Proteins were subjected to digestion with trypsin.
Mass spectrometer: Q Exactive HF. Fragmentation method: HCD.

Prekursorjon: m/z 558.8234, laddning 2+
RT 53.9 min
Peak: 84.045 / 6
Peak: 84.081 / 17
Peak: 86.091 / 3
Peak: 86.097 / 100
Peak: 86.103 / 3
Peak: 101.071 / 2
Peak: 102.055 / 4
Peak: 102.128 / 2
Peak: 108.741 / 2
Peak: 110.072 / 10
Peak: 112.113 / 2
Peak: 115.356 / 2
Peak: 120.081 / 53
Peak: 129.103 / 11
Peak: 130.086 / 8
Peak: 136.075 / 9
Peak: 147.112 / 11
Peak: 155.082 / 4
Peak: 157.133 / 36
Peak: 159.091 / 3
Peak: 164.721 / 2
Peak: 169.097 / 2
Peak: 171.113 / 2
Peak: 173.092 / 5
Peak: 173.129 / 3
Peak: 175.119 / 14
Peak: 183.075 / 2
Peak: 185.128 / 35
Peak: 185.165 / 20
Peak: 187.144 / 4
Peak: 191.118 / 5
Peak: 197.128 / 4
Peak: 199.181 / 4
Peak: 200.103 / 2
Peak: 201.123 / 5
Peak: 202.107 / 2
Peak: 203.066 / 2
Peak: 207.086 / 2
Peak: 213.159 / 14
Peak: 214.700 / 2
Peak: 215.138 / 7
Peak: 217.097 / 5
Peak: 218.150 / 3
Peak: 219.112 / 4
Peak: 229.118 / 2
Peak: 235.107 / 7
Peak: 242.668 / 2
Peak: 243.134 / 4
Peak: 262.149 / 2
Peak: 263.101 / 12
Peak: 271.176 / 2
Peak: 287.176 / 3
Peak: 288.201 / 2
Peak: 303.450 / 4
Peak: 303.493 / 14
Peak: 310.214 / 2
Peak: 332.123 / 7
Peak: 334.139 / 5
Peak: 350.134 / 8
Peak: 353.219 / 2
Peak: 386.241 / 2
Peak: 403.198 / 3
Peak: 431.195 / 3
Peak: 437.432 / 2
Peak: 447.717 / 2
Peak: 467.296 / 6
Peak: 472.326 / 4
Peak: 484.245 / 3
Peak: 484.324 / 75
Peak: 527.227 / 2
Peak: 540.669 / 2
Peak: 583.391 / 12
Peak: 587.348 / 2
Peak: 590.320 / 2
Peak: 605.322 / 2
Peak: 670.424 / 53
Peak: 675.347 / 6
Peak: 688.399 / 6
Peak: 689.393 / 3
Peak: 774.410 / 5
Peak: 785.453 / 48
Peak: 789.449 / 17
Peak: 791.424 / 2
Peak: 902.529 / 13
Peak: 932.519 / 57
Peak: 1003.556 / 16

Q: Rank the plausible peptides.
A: LAFDSVPVLR (high, 99%)

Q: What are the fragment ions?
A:
86.097 → imm L/I
484.324 → y4
932.519 → y8
670.424 → y6
120.081 → imm F
785.453 → y7
157.133 → a2
185.128 → b2
1003.556 → y9
175.119 → y1
263.101 → internal FD
583.391 → y5
350.134 → internal FDS
332.123 → internal FDS-H2O
235.107 → internal FD-CO
467.296 → y4-NH3
334.139 → internal AFD
191.118 → internal AF-CO
219.112 → internal AF
197.128 → internal VP
271.176 → y2-NH3
288.201 → y2
203.066 → internal DS
310.214 → internal PVL
Apparently also in the isolation window: VLITTDLLAR/2 at m/z 557.85, with b2 213.159, y4 472.326, y5 587.348, y6 688.399, y7 789.449, y8 902.529